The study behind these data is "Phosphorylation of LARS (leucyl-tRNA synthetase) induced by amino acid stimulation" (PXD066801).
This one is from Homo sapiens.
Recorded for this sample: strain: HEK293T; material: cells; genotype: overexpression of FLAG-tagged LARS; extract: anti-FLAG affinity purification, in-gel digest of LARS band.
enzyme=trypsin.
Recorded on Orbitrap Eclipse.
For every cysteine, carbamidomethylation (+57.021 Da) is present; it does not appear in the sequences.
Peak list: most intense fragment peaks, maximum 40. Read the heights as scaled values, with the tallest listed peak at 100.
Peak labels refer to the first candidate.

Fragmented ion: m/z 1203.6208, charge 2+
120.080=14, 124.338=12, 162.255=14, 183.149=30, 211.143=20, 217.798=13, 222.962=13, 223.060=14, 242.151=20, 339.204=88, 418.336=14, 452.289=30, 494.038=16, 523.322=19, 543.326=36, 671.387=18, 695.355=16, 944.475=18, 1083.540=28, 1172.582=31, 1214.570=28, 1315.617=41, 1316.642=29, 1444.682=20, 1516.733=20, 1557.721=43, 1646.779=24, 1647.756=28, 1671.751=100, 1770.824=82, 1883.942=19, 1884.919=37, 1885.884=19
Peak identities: y13+ = 1671.75; PLQ internal = 339.20; y14+ = 1770.82; y12+ = 1557.72; y10+ = 1315.62; LPLQ internal = 452.29; LP-CO internal = 183.15; y8+ = 1083.54; y9+ = 1214.57; LP internal = 211.14; LQ internal = 242.15; y15+ = 1883.94; b5+ = 523.32; y5+ = 695.36; imm(F) = 120.08
Suggested sequence: ALPLQLVNNQTMTTWMEIFR, 90%
Modifications: none
Mass error: +1.4 ppm
Backbone bonds with an ion: 8 of 19
From protein: Importin-8 (IPO8, O15397)
Order not shown by the fragments: A1-Q5, N9-Q10, T13-W15, M16-R20